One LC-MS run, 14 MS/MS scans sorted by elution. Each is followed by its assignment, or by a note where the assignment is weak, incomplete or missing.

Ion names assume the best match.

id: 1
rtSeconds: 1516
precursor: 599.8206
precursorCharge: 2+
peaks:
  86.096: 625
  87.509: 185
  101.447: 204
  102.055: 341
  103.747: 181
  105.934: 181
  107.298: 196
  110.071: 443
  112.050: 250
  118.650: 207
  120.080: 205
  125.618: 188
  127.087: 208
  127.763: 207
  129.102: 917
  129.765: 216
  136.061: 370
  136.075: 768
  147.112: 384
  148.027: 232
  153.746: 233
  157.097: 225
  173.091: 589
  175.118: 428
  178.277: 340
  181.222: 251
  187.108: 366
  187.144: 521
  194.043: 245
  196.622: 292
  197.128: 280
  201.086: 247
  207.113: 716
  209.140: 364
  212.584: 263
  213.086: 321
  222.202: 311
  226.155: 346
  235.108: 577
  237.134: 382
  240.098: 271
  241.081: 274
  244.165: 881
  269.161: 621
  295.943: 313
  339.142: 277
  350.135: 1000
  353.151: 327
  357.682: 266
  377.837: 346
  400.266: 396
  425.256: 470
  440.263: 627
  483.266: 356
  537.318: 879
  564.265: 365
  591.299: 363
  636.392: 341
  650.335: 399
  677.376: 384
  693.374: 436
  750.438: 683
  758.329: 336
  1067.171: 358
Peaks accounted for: y1+ +K = 147.11; y2+ +P = 244.17; y3+ +R = 400.27; y4+ +H = 537.32; y5+ +V = 636.39; y6+ +N = 750.44; y7++ +V = 425.26; b2+ +YA = 235.11; b3+ +D = 350.14; y1-H2O+ = 129.10; y2-H2O+ = 226.16; a2+ = 207.11; precursor-NH3++ = 591.30; imm. H = 110.07; imm. Y = 136.08
Best match: YADVNVHRPK
Probability correct: 99%
Bond coverage: 8 of 9 | Cleavage: one end was not made by the enzyme

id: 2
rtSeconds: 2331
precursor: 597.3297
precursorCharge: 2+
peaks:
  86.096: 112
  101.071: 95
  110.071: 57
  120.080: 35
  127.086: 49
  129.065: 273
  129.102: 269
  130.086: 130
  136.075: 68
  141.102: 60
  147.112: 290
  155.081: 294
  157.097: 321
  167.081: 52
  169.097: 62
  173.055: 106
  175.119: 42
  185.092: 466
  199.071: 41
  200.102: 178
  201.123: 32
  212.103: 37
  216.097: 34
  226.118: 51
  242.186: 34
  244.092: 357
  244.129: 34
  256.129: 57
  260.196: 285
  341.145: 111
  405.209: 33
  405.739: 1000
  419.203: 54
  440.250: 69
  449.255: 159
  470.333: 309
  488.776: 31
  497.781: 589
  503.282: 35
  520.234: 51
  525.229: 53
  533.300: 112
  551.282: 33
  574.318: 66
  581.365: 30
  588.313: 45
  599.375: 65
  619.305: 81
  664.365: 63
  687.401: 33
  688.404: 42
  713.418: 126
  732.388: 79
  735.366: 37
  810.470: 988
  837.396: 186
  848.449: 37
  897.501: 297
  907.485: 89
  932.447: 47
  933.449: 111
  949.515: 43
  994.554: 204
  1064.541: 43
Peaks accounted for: y1+ +K = 147.11; y2+ +I = 260.20; y5+ +GAD = 503.28; y6+ +A = 574.32; y7+ +I = 687.40; b2+ +KD = 244.13; b9+ = 932.45; y1-H2O+ = 129.10; y1-NH3+ = 130.09; y2-H2O+ = 242.19; b2-H2O+ = 226.12; b3-NH3+ = 341.15; imm. L/I = 86.10; imm. F = 120.08; y7+ isotope = 688.40; b9+ isotope = 933.45
Best match: KDNFIAGADIK at M+2
Probability correct: 85%
Bond coverage: 6 of 10

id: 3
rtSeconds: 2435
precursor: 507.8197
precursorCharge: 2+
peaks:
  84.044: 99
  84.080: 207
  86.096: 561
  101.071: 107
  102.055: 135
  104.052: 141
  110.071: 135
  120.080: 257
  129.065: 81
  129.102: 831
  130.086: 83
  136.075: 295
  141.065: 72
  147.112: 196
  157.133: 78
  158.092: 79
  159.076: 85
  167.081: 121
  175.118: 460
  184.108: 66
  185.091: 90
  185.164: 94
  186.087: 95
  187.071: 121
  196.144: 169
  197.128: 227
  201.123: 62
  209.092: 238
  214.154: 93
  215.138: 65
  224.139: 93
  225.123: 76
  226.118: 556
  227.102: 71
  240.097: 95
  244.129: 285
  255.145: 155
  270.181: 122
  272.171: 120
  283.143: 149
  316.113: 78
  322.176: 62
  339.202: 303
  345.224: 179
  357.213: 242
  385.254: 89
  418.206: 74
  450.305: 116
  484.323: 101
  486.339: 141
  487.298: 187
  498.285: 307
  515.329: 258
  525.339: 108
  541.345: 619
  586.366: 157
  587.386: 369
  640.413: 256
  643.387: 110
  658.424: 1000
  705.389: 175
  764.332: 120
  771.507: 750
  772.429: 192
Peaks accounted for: y1+ +R = 175.12; y4+ +LVV = 486.34; y5+ +T = 587.39; y6+ +A = 658.42; y7+ +L = 771.51; y8++ +K = 450.31; b2+ +DK = 244.13; b3+ +L = 357.21; y1-NH3+ = 158.09; y6-H2O+ = 640.41; b2-H2O+ = 226.12; b2-NH3+ = 227.10; b3-H2O+ = 339.20; imm. K-NH3 = 84.08; imm. L/I = 86.10
Best match: DKLATLVVR
Probability correct: 99%
Bond coverage: 6 of 8 | Cleavage: one end was not made by the enzyme

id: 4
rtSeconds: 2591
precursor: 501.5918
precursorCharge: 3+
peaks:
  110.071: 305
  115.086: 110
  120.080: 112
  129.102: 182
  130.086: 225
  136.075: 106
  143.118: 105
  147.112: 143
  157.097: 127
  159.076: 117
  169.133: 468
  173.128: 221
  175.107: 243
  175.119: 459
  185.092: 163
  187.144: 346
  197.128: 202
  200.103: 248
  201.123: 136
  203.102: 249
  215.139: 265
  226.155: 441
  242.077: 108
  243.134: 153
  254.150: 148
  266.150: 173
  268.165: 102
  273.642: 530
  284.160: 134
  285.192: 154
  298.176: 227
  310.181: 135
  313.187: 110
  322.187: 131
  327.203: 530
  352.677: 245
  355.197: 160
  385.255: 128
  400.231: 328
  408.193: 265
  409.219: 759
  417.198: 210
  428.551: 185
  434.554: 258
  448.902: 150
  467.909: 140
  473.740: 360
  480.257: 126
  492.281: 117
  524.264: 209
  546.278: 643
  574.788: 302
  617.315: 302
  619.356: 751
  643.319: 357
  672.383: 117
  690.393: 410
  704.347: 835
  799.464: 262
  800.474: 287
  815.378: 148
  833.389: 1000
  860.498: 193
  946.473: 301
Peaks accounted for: y1+ +R = 175.12; y2+ +F = 322.19; y3+ +S = 409.22; y4+ +H = 546.28; y4++ = 273.64; y5+ +A = 617.32; y6+ +S = 704.35; y6++ = 352.68; y7+ +E = 833.39; y7++ = 417.20; y8+ +I = 946.47; y8++ = 473.74; y9++ +T = 524.26; y10++ +T = 574.79; y12+++ +T[Dehydrated]I = 448.90; y13+++ +G = 467.91; b2+ +TG = 159.08; b4+ +T[Dehydrated]I = 355.20; y7-H2O+ = 815.38; y7-H2O++ = 408.19; a4+ = 327.20; internal T[Dehydrated]I-CO = 169.13; internal TT-CO = 175.11; internal TT-H2O = 185.09; internal IT-CO = 187.14; internal T[Dehydrated]I = 197.13; internal TT = 203.10; internal IT = 215.14; internal IE = 243.13; internal GT[Dehydrated]I = 254.15; internal T[Dehydrated]IT = 298.18; imm. H = 110.07; imm. F = 120.08
Best match: TGT[Dehydrated]ITTIESAHSFR
Probability correct: 75%
Runners-up: TGTIT[Dehydrated]TIESAHSFR, probability 10%; T[Dehydrated]GTITTIESAHSFR, probability 5%
Too few site-determining ions to place the modification firmly.

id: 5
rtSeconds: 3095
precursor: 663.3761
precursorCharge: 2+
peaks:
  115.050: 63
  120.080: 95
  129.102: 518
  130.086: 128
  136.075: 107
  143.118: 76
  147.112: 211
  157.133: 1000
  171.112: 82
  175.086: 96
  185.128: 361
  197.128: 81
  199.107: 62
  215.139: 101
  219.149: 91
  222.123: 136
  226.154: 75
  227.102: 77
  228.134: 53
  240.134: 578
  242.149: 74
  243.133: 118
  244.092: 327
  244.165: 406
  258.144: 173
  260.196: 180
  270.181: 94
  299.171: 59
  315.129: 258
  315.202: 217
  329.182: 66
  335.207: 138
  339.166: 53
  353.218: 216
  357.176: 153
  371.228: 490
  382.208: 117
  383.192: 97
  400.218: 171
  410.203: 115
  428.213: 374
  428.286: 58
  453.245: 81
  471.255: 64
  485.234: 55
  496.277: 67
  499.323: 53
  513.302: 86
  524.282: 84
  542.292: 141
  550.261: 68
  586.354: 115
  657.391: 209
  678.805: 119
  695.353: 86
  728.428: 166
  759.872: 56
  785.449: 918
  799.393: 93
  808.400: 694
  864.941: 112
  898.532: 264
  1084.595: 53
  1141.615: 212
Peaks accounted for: no ion series assigned
Best match: no confident match

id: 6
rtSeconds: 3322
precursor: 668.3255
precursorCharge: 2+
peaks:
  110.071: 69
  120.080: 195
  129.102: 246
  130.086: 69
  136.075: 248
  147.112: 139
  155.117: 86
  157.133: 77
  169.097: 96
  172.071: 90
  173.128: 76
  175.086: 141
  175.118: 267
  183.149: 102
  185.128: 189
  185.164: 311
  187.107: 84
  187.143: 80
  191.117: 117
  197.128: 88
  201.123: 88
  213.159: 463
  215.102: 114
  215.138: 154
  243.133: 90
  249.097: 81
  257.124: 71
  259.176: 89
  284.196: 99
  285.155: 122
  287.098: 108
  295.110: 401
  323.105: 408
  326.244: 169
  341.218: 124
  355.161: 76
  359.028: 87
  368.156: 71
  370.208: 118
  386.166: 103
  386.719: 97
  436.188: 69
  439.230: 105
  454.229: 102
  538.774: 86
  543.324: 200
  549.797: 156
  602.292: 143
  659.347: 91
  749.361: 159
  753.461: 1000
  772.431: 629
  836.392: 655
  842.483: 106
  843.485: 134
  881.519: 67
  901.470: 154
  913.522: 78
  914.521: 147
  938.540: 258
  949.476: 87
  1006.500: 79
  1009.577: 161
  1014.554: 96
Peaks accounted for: y1+ +R = 175.12; y3+ +TY = 439.23; y4+ +Y = 602.29; y5+ +F = 749.36; y6+ +S = 836.39; y7+ +L = 949.48; y8+ +G = 1006.50; b2+ +VD = 215.10; b4+ +NG = 386.17; b4-H2O+ = 368.16; a2+ = 187.11; internal NGL = 285.16; internal DNG = 287.10; imm. F = 120.08; imm. Y = 136.08
Best match: VDNGLSFYTYR at M+1
Probability correct: 99%
Bond coverage: 8 of 10

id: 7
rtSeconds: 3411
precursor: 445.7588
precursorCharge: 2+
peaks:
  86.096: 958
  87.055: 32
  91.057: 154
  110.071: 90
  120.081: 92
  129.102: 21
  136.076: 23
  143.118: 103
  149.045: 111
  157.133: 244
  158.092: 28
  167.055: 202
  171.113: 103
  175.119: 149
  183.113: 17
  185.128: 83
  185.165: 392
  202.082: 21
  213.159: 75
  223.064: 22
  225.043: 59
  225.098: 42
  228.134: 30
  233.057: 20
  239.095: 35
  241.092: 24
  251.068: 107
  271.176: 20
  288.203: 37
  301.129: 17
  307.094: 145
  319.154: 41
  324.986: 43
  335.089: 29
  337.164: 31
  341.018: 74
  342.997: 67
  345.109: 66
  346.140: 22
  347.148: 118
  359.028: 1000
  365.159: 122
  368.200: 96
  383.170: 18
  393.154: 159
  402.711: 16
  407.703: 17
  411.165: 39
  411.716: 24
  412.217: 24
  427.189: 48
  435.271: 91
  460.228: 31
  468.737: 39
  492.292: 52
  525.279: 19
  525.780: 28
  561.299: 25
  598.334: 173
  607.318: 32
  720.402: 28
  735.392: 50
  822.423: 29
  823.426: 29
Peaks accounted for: y1+ +R = 175.12; y4+ +FIG = 492.29; y5+ +D = 607.32; y6+ +L = 720.40; b2+ +VA = 171.11; y1-NH3+ = 158.09; a2+ = 143.12; imm. L/I = 86.10; imm. F = 120.08
Best match: VALDFIGR
Probability correct: 55%

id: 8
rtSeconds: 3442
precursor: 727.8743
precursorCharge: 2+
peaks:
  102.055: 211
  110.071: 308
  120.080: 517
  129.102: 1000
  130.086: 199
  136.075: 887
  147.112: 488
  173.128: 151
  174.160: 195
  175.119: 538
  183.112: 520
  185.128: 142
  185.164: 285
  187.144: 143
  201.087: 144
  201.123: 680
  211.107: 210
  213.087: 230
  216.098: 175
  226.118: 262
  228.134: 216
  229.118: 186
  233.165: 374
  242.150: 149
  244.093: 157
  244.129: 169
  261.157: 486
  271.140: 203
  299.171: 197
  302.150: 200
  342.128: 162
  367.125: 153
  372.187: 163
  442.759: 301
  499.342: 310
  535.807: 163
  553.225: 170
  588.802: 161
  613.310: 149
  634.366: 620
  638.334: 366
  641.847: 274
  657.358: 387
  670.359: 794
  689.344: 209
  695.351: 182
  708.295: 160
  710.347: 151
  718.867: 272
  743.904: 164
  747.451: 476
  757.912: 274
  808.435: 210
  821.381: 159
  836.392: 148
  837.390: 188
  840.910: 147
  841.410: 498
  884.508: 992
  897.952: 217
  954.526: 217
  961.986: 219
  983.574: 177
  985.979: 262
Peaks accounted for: y1+ +R = 175.12; y5+ = 634.37; y6+ +L = 747.45; y7+ +H = 884.51; y7++ = 442.76; y8+ +V = 983.57; y9++ +S = 535.81; y11++ +PD = 641.85; y12++ +G = 670.36; b7+ = 708.30; b8+ +L = 821.38; b4-H2O+ = 367.13; b6-H2O+ = 553.23; precursor-H2O++ = 718.87; imm. H = 110.07; imm. F = 120.08
Best match: DGPDSVHLFQIAR
Probability correct: 99%
Bond coverage: 8 of 12 | Cleavage: one end was not made by the enzyme

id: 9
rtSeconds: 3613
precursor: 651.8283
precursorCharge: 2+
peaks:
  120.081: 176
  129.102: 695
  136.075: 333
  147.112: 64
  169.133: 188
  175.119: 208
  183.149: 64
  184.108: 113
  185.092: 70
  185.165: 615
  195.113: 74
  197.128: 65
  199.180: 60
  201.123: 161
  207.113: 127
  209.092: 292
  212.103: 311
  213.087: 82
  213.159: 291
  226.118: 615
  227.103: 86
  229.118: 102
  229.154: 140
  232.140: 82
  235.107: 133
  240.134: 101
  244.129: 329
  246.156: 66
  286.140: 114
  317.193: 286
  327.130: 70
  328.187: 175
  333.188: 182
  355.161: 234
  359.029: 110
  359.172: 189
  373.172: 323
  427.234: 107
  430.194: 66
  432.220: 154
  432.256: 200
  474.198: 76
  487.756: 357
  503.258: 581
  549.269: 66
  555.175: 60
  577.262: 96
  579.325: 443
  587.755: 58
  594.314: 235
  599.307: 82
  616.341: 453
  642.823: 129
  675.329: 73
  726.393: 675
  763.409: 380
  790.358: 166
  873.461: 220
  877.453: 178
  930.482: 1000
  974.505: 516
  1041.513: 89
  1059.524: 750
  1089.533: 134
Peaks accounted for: no ion series assigned
Best match: no confident match

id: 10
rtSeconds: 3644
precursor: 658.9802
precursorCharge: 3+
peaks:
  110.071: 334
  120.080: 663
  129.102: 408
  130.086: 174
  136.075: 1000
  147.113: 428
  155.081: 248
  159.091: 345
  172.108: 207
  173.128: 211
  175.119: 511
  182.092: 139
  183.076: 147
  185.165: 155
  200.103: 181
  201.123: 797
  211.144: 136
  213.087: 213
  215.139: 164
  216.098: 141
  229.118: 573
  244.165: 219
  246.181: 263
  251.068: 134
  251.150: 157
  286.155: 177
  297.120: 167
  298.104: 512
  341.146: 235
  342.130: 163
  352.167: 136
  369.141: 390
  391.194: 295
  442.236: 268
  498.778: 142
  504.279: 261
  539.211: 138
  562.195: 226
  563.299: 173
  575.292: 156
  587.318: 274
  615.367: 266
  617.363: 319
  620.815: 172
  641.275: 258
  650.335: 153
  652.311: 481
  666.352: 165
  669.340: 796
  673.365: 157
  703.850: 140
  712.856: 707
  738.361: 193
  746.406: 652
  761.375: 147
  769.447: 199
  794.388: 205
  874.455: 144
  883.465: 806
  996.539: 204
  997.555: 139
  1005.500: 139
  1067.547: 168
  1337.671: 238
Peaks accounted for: y1+ +R = 175.12; y3+ +SE = 391.19; y4+ +I = 504.28; y5+ +L = 617.36; y6+ +E = 746.41; y7+ +H = 883.47; y7++ = 442.24; y8++ +L = 498.78; y9++ +E = 563.30; y10++ +D = 620.82; y11+ +P = 1337.67; y11++ = 669.34; y12++ +S = 712.86; y13++ +Y = 794.39; b2+ +QA = 200.10; y2-H2O+ = 286.16; y12-H2O++ = 703.85; b2-H2O+ = 182.09; b2-NH3+ = 183.08; b3-H2O+ = 297.12; b3-NH3+ = 298.10; b4-NH3+ = 369.14; a2+ = 172.11; precursor-H2O+++ = 652.31; internal IS-CO = 173.13; internal IS = 201.12; internal PD = 213.09; internal LH = 251.15; internal PDE = 342.13; imm. H = 110.07; imm. Y = 136.08
Best match: QADAYSPDELHELISER at M+2
Probability correct: 99%
Bond coverage: 13 of 16

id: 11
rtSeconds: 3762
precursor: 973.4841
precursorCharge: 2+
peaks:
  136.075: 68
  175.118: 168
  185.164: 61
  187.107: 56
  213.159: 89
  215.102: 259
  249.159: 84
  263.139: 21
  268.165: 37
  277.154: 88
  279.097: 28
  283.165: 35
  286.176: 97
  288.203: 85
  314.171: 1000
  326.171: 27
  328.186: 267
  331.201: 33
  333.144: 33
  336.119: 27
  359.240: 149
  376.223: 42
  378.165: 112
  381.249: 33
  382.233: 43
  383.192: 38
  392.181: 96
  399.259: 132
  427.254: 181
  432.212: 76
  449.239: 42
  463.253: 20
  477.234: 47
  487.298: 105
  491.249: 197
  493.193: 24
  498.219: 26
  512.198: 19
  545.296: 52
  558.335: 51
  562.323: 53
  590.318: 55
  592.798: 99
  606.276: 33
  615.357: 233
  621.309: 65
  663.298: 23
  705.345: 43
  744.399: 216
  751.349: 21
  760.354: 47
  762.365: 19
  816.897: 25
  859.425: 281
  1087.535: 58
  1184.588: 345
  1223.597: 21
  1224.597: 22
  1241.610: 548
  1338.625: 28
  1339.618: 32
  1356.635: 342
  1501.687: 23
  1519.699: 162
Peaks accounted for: no ion series assigned
Best match: none found

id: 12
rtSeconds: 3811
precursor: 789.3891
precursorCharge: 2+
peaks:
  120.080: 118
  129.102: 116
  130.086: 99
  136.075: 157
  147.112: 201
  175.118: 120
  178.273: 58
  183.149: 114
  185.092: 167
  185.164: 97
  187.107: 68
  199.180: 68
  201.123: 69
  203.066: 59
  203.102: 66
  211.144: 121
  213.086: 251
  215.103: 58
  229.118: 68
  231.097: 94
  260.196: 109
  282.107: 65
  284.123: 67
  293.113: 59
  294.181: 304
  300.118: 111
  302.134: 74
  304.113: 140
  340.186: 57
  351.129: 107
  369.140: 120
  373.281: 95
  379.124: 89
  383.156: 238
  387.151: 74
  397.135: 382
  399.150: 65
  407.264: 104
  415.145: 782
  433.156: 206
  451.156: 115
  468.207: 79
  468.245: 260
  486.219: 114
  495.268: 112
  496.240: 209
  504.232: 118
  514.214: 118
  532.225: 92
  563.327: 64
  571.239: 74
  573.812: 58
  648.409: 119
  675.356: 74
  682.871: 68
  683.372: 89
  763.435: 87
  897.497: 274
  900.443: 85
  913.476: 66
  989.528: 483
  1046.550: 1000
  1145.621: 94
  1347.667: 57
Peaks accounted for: no ion series assigned
Best match: no confident match

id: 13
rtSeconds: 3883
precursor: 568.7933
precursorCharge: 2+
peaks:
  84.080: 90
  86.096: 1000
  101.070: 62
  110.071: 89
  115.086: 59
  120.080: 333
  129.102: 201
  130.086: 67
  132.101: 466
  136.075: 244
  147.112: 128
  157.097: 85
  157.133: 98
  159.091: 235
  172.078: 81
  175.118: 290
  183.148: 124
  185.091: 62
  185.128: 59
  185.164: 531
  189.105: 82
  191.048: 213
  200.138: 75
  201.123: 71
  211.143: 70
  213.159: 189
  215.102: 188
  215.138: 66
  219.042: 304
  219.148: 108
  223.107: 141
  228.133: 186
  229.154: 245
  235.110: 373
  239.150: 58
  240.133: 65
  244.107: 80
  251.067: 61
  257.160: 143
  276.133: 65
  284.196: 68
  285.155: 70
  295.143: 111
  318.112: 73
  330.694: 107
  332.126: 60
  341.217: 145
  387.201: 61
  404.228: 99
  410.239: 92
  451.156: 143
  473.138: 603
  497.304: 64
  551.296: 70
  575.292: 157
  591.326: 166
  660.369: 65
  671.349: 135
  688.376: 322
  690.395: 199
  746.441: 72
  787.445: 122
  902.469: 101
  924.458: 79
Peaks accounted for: y1+ +L = 132.10; y2+ +C = 235.11; b2+ +KQ = 257.16; b3+ +F = 404.23; b5+ +NG = 575.29; b6+ +L = 688.38; b7+ +V = 787.45; b8+ +D = 902.47; y3-H2O+ = 332.13; b2-H2O+ = 239.15; b2-NH3+ = 240.13; b3-NH3+ = 387.20; b6-NH3+ = 671.35; internal NGL = 285.16; internal VDC = 318.11; imm. K-NH3 = 84.08; imm. L/I = 86.10; imm. Q = 101.07; imm. F = 120.08
Best match: KQFNGLVDCL
Probability correct: 99%
Bond coverage: 7 of 9 | Cleavage: one end was not made by the enzyme

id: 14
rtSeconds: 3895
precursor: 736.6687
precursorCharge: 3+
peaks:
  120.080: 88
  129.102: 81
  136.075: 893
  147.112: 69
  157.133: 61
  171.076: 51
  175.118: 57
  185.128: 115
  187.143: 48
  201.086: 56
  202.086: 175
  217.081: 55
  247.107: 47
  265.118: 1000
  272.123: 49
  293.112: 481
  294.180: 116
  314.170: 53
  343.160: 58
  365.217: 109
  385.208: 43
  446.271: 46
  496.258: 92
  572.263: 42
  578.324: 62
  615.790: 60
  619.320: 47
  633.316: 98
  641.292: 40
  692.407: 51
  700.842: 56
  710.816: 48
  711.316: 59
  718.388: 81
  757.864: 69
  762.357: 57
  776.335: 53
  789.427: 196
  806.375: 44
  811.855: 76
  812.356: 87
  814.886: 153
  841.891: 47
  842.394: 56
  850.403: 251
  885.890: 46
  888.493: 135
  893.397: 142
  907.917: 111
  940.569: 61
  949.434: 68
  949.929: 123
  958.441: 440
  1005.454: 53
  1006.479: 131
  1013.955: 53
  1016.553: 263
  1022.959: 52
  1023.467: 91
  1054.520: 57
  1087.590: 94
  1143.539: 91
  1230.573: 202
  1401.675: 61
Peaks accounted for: no ion series assigned
Best match: unknown

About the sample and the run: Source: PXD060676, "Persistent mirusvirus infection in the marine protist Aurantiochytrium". Cell pellets lysed in NP-40/deoxycholate buffer, benzonase-treated, SDS/DTT denatured, alkylated, bead-based (SP3-like) cleanup, trypsin/Lys-C digestion, SPE desalting; nanoLC C18 on Orbitrap Fusion Lumos, DDA or DIA with three gas-phase m/z range injections. Cleavage enzyme: trypsin. Peptides were fragmented with HCD and the spectra were recorded on Orbitrap Fusion Lumos.